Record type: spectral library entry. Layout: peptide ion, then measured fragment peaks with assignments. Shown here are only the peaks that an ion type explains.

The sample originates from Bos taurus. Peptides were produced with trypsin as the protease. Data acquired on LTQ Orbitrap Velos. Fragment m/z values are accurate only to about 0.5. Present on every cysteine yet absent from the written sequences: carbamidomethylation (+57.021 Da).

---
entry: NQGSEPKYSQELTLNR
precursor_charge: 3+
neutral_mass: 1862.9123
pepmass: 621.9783
ms2:
  243.08: 7  # b2
  402.29: 9  # y3
  503.34: 18  # y4
  504.38: 4  # y4 iso1
  516.20: 4  # b5
  584.28: 8  # y15(3+)
  675.10: 40  # y11(2+)
  681.58: 9  # b12(2+)
  739.56: 8  # y12(2+)
  745.53: 11  # y6
  746.48: 3  # y6 iso1
  782.91: 10  # y13(2+)
  802.76: 11  # y14-H2O(2+) or y14-NH3(2+)
  811.66: 100  # y14(2+)
Assignment confidence: 0.99